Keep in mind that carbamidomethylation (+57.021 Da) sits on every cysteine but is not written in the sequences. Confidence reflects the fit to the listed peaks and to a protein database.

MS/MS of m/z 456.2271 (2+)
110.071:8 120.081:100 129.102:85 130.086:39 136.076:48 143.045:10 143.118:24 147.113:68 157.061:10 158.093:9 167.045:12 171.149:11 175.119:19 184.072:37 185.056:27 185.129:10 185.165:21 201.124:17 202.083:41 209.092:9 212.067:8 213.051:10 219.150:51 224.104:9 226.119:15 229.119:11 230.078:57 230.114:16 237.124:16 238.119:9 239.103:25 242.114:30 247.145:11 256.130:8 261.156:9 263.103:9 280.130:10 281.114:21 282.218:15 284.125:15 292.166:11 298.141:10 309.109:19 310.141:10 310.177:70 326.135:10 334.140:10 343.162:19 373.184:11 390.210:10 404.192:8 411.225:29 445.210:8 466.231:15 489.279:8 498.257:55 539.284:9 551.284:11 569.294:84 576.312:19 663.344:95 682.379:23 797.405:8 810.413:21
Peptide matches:
1. NDLASTYK - 99%
Modified residues: none | Formula: C39H62N10O15 | Monoisotopic mass: 910.4396 Da | Explained intensity: 44% | Protein match: Tex-like protein N-terminal domain protein (HMPREF0397_1448, D5RE13) | Location: 259-266 | Organism: Fusobacterium nucleatum | Residues the ladder does not order: none
Assigned peaks:
110.071 8 none
120.081 100 none
129.102 85 y1-H2O
130.086 39 y1-NH3
136.076 48 imm(Y)
143.045 10 none
143.118 24 none
147.113 68 y1
157.061 10 none
158.093 9 none
167.045 12 none
171.149 11 none
175.119 19 none
184.072 37 none
185.056 27 none
185.129 10 none
185.165 21 none
201.124 17 none
202.083 41 a2
209.092 9 none
212.067 8 b2-H2O
213.051 10 b2-NH3
219.150 51 none
224.104 9 none
226.119 15 none
229.119 11 none
230.078 57 b2
230.114 16 none
237.124 16 none
238.119 9 none
239.103 25 none
242.114 30 none
247.145 11 none
256.130 8 none
261.156 9 none
263.103 9 none
280.130 10 none
281.114 21 none
282.218 15 none
284.125 15 none
292.166 11 y2-H2O
298.141 10 none
309.109 19 none
310.141 10 none
310.177 70 y2
326.135 10 b3-NH3
334.140 10 none
343.162 19 b3
373.184 11 none
390.210 10 none
404.192 8 none
411.225 29 y3
445.210 8 none
466.231 15 none
489.279 8 none
498.257 55 y4
539.284 9 none
551.284 11 y5-H2O
569.294 84 y5
576.312 19 none
663.344 95 none
682.379 23 y6
797.405 8 y7
810.413 21 none
Probable co-eluting peptide: VFSSVNTR, charge 2, m/z 455.24; its peaks: y1 175.119, b2 247.145, y3 390.210, y4 489.279, y5 576.312, y6 663.344, y7 810.413

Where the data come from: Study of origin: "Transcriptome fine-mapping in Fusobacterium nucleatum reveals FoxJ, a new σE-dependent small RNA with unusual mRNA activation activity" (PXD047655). Taxon: Fusobacterium nucleatum subsp. nucleatum ATCC 23726. Conditions of this sample: strain: ATCC 23726; material: cells; genome: NZ_CP028109.1. Protein cleavage by trypsin. Fragmentation: HCD; instrument: Orbitrap Fusion.